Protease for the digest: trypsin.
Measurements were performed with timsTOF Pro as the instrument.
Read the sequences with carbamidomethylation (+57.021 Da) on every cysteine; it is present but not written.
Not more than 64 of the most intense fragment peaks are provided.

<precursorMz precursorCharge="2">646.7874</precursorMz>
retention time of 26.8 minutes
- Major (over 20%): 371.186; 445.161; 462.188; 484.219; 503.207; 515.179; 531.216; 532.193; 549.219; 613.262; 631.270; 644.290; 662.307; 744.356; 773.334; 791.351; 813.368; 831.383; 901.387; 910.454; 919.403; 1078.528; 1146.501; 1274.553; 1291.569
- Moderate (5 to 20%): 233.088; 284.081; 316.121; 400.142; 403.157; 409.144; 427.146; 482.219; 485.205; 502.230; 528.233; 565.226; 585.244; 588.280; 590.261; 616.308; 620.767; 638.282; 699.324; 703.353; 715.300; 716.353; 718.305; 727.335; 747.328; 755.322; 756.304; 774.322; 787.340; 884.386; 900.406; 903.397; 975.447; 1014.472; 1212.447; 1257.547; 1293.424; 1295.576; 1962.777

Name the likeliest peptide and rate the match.
EMLQELSSGNGQ 0.99

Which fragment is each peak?
631.27: b5, 744.36: b6, 549.22: y6, 532.19: y6-NH3, 831.38: b7, 773.33: y8-H2O, 462.19: y5, 919.40: y9, 484.22: b4-H2O, 613.26: b5-H2O, 662.31: y7, 901.39: b8-NH3, 791.35: y8, 1146.50: b11, 813.37: b7-H2O, 445.16: y5-NH3, 644.29: y7-H2O, 531.22: y6-H2O, 727.34: b6-NH3, 638.28: p-NH3^2, 485.21: b4-NH3, 774.32: y8-NH3, 1014.47: y10-H2O, 900.41: b8-H2O, 502.23: b4, 316.12: internal SGNG, 975.45: b9

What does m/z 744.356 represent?
Peak at m/z 744.356, assigned b6: the first 6 residues (EMLQEL), charge 1+.

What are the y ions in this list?
y5, y6, y7, y8 and y9.

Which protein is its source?
Uncharacterized protein (PDIGIT_LOCUS8205, A0A9W4UIX4), residues 158 to 169.